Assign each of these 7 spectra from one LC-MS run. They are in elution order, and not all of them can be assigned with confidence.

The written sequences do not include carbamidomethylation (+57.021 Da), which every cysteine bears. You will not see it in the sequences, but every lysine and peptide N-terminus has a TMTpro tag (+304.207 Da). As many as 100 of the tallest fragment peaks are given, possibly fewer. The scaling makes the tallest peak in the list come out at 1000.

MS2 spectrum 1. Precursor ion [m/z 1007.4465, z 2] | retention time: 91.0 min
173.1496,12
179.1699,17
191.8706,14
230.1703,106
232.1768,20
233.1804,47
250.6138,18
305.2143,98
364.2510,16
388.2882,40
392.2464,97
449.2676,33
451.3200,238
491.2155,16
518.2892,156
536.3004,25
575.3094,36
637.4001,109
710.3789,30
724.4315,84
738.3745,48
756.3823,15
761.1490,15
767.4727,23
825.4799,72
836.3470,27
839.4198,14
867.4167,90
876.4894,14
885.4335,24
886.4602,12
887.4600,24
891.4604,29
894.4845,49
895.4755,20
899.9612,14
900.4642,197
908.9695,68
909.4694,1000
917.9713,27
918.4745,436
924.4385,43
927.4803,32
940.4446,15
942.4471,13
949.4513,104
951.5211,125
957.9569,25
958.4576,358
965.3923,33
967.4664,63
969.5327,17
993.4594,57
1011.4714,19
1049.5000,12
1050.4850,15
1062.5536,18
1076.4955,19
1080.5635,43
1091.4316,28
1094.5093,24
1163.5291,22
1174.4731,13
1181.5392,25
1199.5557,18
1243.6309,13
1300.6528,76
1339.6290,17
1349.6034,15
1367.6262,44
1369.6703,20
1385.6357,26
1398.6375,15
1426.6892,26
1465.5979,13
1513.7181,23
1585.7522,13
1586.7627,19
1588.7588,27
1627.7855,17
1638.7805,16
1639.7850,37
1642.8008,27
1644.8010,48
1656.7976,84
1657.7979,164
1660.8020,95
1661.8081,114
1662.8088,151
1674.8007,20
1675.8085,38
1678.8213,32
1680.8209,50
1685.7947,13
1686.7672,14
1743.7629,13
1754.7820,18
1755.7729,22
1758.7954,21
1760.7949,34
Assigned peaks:
451.3200: y(1) +K
637.4001: y(2) +W
724.4315: y(3) +S
825.4799: y(4) +T
1049.5000: y(6) +GS(ph)
1398.6375: y(9) +GYE
392.2464: b(1) +S
449.2676: b(2) +G
836.3470: b(5) +S(ph)GY
965.3923: b(6) +E
951.5211: y(6)-H3PO4
1080.5635: y(7)-H3PO4
1243.6309: y(8)-H3PO4
1300.6528: y(9)-H3PO4
518.2892: b(3)-H3PO4
575.3094: b(4)-H3PO4
738.3745: b(5)-H3PO4
867.4167: b(6)-H3PO4
924.4385: b(7)-H3PO4
1091.4316: b(8)-H3PO4
1465.5979: b(11)-H3PO4
364.2510: a(1)
958.4576: prec-H3PO4++
305.2143: intact tag
Possible peptides:
1. SGS(ph)GYEGS(ph)TSWK, probability 0.95
Mass error: +0.3 ppm
Bond coverage: 9 of 11
Order not fixed by the main ion series: G4-Y5, G7-S8

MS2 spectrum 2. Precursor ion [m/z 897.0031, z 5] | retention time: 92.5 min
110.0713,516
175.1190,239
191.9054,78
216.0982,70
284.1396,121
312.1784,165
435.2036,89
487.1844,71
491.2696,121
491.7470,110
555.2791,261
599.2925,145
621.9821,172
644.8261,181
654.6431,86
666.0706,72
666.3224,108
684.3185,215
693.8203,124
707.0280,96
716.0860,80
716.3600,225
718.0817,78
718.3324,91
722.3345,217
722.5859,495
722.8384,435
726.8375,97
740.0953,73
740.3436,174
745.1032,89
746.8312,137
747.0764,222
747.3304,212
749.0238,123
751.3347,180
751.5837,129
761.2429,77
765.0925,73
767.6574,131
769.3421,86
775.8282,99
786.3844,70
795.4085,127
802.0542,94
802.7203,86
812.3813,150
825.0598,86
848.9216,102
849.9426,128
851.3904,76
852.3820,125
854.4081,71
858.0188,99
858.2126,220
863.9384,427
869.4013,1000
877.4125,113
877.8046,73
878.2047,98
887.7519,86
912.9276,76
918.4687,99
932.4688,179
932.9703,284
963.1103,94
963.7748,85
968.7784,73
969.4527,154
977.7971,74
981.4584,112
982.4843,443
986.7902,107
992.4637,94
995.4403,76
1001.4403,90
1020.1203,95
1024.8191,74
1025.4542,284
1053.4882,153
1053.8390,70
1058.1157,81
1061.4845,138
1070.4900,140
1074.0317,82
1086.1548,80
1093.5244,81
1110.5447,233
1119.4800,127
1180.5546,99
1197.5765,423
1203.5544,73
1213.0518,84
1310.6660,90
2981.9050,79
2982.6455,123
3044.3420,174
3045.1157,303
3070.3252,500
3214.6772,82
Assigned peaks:
175.1190: y(1) +R
312.1784: y(2) +H
555.2791: y(4) +GW
684.3185: y(5) +E
812.3813: y(6) +Q
869.4013: y(7) +G
435.2036: y(7)++
982.4843: y(8) +L
491.7470: y(8)++
1110.5447: y(9) +Q
1197.5765: y(10) +S
599.2925: y(10)++
1310.6660: y(11) +L
1203.5544: y(30)+++
693.8203: b(9)++
912.9276: b(13)++
981.4584: b(14)++ +H
654.6431: b(14)+++
749.0238: b(16)+++ +PW
851.3904: y(7)-H2O
852.3820: y(7)-NH3
1093.5244: y(9)-NH3
1180.5546: y(10)-NH3
644.8261: b(9)-H3PO4++
795.4085: b(12)-H3PO4++
863.9384: b(13)-H3PO4++
932.4688: b(14)-H3PO4++
1074.0317: b(16)-H3PO4++
877.4125: prec-H3PO4^5
216.0982: internal SQ
284.1396: internal PW
110.0713: H immonium
932.9703: b(14)-H3PO4++ 13C
Possible peptides:
1. S(ph)ASQDRLEDVTTHHPWPCS(ph)TSQDALSQLGQEGWHR, probability 0.25
2. S(ph)ASQDRLEDVTTHHPWPCSTS(ph)QDALSQLGQEGWHR, probability 0.25
3. S(ph)ASQDRLEDVTTHHPWPCST(ph)SQDALSQLGQEGWHR, probability 0.15
4. SAS(ph)QDRLEDVTTHHPWPCS(ph)TSQDALSQLGQEGWHR, probability 0.10

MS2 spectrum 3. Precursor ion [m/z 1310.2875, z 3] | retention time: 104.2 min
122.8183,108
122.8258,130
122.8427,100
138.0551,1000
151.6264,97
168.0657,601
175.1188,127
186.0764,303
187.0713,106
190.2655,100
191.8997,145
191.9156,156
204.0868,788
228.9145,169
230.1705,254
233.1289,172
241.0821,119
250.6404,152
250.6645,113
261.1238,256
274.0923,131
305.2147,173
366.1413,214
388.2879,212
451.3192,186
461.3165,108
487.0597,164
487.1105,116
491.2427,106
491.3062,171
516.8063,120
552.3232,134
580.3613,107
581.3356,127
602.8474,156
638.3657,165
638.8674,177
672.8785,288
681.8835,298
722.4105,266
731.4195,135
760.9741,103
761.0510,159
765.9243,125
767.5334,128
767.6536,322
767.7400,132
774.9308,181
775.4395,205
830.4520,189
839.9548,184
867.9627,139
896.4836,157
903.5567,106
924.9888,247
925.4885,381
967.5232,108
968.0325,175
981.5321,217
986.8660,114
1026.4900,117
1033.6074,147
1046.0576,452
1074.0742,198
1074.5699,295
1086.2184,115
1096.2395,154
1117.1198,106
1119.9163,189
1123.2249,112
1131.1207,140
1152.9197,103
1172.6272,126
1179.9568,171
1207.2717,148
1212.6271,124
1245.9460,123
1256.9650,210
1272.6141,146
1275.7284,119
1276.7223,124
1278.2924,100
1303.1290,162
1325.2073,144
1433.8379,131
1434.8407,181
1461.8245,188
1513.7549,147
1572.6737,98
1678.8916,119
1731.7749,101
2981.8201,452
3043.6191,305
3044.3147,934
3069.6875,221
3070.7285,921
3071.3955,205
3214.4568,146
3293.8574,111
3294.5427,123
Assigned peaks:
461.3165: b(1) +R
903.5567: b(5)
516.8063: b(6)++ +E
552.3232: b(7)++ +A
602.8474: b(8)++ +T
1275.7284: b(9) +A
638.3657: b(9)++
681.8835: b(10)++ +S
1461.8245: b(11) +V
731.4195: b(11)++
774.9308: b(12)++ +S
867.9627: b(14)++ +EG
896.4836: b(15)++ +G
924.9888: b(16)++ +G
981.5321: b(17)++ +L
1074.0742: b(19)++ +QG
187.0713: y(2)-H2O
672.8785: b(10)-H2O++
722.4105: b(11)-H2O++
765.9243: b(12)-H2O++
830.4520: b(13)-H2O++
1172.6272: b(21)-NH3++
1433.8379: a(11)
305.2147: intact tag
638.8674: b(9)++ 13C
775.4395: b(12)++ 13C
925.4885: b(16)++ 13C
1074.5699: b(19)++ 13C
1276.7223: b(9) 13C
1434.8407: a(11) 13C
Possible peptides:
1. RLTVEEATASVSEGGGLQGITM(ox)KDS(ph)DEEEEG, probability 0.75
2. RLTVEEATASVSEGGGLQGIT(ph)M(ox)KDSDEEEEG, probability 0.15

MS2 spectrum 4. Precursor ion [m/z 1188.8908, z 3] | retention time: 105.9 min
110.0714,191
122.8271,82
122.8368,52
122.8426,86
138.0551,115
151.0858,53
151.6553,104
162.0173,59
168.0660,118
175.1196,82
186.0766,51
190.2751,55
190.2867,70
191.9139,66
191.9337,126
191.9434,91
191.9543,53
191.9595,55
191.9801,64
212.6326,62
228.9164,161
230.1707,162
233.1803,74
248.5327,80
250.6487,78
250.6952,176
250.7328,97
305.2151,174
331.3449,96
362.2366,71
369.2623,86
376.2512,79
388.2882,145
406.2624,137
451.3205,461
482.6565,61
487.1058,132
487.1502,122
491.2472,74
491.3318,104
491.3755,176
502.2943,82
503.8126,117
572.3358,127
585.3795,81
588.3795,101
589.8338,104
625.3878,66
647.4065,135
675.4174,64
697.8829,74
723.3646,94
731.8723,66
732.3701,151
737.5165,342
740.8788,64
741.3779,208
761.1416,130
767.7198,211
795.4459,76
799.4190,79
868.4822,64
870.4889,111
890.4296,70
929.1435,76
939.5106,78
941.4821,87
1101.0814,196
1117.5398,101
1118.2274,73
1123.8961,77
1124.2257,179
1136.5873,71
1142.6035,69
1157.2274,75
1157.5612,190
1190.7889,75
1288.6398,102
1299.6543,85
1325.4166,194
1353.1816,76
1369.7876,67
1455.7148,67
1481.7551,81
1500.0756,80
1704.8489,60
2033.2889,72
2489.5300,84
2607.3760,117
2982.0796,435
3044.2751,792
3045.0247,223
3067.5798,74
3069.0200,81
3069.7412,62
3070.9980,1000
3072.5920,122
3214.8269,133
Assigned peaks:
451.3205: y(1) +K
625.3878: y(3) +SS
870.4889: y(6) +SAS
740.8788: y(13)++
737.5165: b(1) +K
369.2623: b(1)++
503.8126: b(4)++ +PGD
589.8338: b(6)++ +GD
731.8723: y(13)-H2O++
732.3701: y(13)-NH3++
697.8829: b(8)-H3PO4++
305.2151: intact tag
Possible peptides:
1. KPGDGDS(ph)FYS(ph)DFPPGGSTNSASSSK, probability 0.35
2. KPGDGDS(ph)FY(ph)SDFPPGGSTNSASSSK, probability 0.30
3. KPGDGDS(ph)FYSDFPPGGS(ph)TNSASSSK, probability 0.10

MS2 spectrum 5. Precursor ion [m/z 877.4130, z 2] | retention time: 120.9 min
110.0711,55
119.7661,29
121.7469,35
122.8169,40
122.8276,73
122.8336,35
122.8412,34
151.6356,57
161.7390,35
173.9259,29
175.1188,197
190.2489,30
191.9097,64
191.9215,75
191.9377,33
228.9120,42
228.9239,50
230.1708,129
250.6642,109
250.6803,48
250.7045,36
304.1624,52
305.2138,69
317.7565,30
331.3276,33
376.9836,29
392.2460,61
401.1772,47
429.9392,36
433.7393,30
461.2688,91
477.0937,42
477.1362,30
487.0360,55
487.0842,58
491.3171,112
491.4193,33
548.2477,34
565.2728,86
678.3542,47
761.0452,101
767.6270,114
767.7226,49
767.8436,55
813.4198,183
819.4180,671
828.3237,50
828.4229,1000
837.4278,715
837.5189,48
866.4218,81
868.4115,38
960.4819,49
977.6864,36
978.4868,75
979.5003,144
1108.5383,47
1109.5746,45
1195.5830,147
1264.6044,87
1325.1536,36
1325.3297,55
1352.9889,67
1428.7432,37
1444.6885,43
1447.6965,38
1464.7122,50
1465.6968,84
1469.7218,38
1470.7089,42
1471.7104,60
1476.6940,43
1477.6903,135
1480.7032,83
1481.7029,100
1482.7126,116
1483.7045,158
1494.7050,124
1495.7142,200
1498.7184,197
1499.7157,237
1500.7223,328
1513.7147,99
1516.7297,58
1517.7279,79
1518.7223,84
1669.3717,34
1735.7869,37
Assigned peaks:
175.1188: y(1) +R
304.1624: y(2) +E
565.2728: y(4) +FN
678.3542: y(5) +I
866.4218: y(7) +GM
979.5003: y(8) +L
1108.5383: y(9) +E
1195.5830: y(10) +S
392.2460: b(1) +S
401.1772: y(3)-NH3
548.2477: y(4)-NH3
1264.6044: y(11)-H3PO4
461.2688: b(2)-H3PO4
978.4868: b(7)-H3PO4
1481.7029: b(11)-H3PO4
828.4229: prec-H3PO4++
868.4115: prec-H2O++
305.2138: intact tag
1482.7126: b(11)-H3PO4 13C
1483.7045: b(11)-H3PO4 13C2
Possible peptides:
1. SS(ph)SELGMIFNER, probability 0.95
Mass error: +2.1 ppm
Bond coverage: 9 of 11
Order not fixed by the main ion series: G6-M7, F9-N10

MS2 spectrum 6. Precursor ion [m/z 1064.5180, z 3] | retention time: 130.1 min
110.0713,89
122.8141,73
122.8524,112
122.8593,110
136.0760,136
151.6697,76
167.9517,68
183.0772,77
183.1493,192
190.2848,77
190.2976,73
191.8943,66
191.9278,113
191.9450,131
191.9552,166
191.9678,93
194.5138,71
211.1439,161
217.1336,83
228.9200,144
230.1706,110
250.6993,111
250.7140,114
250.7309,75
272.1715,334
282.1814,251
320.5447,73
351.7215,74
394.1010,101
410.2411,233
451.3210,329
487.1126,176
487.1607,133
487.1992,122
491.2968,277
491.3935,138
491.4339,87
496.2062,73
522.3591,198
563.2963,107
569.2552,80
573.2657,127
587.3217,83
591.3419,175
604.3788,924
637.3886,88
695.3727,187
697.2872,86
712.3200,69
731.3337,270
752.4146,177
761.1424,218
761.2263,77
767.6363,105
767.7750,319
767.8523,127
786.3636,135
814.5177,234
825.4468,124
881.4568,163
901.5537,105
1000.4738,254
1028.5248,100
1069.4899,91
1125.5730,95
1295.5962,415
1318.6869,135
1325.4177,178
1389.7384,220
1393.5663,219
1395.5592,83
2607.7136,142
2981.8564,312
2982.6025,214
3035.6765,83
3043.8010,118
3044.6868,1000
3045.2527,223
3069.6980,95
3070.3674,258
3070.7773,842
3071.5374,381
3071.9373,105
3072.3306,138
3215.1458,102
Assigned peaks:
272.1715: y(2) +PR
573.2657: y(5) +GDE
731.3337: y(7) +SA
1000.4738: y(10) +PTA
1393.5663: y(13) +PES(ph)
697.2872: y(13)++
491.2968: b(1) +W
604.3788: b(2) +I
814.5177: b(4) +PL
901.5537: b(5) +S
1389.7384: b(10)
1069.4899: y(11)-H3PO4
1295.5962: y(13)-H3PO4
282.1814: internal APL
394.1010: internal PES(ph)
410.2411: internal QAPL
Possible peptides:
1. WIPLSSDSQAPLAQPES(ph)PTASAGDEPR, probability 0.99
Mass error: +5.6 ppm
Bond coverage: 10 of 26
Order not fixed by the main ion series: P3-L4, S6-A10, P11-Q14, P15-S17, P18-A20, S21-A22, G23-E25, P26-R27

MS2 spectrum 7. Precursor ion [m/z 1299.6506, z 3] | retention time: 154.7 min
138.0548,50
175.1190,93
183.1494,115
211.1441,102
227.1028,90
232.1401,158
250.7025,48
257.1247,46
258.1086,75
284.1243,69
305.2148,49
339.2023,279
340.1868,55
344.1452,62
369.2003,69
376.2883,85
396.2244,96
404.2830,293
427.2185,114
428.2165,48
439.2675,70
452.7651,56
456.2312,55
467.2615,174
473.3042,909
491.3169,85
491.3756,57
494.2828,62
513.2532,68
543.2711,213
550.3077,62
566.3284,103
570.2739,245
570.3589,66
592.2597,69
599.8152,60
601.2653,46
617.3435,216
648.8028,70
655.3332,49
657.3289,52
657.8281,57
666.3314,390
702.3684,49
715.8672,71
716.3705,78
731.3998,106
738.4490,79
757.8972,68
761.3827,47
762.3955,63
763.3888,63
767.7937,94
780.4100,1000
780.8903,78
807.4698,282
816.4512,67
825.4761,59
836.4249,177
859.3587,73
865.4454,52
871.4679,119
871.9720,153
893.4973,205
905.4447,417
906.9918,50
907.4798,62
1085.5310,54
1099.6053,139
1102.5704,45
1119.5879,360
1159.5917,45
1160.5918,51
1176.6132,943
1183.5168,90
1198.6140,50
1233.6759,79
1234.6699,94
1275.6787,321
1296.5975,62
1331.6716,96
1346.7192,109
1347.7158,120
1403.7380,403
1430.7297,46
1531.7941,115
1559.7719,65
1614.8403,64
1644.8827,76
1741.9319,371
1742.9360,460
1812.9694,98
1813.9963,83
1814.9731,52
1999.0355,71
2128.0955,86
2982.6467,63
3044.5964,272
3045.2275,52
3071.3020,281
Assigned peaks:
175.1190: y(1) +R
232.1401: y(2) +G
369.2003: y(3) +H
456.2312: y(4) +S
513.2532: y(5) +G
570.2739: y(6) +G
780.4100: y(8) +PL
893.4973: y(9) +L
1119.5879: y(11) +PE
1176.6132: y(12) +G
1275.6787: y(13) +V
1346.7192: y(14) +A
1403.7380: y(15) +G
702.3684: y(15)++
1531.7941: y(16) +Q
1644.8827: y(17) +L
1741.9319: y(18) +P
871.4679: y(18)++
1812.9694: y(19) +A
906.9918: y(19)++
1999.0355: y(21) +GE
404.2830: b(1) +V
836.4249: b(5)
666.3314: y(7)-NH3
762.3955: y(8)-H2O
763.3888: y(8)-NH3
1102.5704: y(11)-NH3
1159.5917: y(12)-NH3
1614.8403: y(34)-H3PO4++
473.3042: b(2)-H3PO4
570.3589: b(3)-H3PO4
738.4490: b(5)-H3PO4
905.4447: b(6)-H3PO4
1183.5168: b(8)-H2O
1296.5975: b(9)-H2O
1430.7297: b(11)-H3PO4
1559.7719: b(12)-H3PO4
376.2883: a(1)
183.1494: internal PL-CO
211.1441: internal PL
227.1028: internal PE
257.1247: internal QGA
258.1086: internal AGE
284.1243: internal GPE
339.2023: internal PLQ
340.1868: internal PEL
344.1452: internal DVE
396.2244: internal PLQG
427.2185: internal PTLD
467.2615: internal PLQGA
566.3284: internal PLQGAV
655.3332: internal PTLDVE
305.2148: intact tag
871.9720: y(18)++ 13C
1160.5918: y(12)-NH3 13C
1347.7158: y(14) 13C
1742.9360: y(18) 13C
Possible peptides:
1. VS(ph)PPAS(ph)PTLDVELGAGEAPLQGAVGPELPLGGSHGR, probability 0.98
Mass error: +5.6 ppm
Bond coverage: 20 of 35
Order not fixed by the main ion series: S2-A5, S6-A15, G16-E17, P26-E27, P29-L30

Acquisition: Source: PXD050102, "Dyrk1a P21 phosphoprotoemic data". Sample organism: Mus musculus. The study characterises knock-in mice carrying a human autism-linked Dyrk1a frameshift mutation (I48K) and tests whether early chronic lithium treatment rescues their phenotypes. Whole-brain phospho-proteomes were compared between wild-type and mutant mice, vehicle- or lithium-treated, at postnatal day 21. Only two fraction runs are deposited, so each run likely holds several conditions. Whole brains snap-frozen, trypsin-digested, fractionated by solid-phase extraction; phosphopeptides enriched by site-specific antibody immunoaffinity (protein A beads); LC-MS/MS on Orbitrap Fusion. Experimental condition: material: whole brain; time: postnatal day 21; extract: phosphopeptide immunoaffinity enrichment. The protease used was trypsin. Instrument and fragmentation method: Orbitrap Fusion, HCD.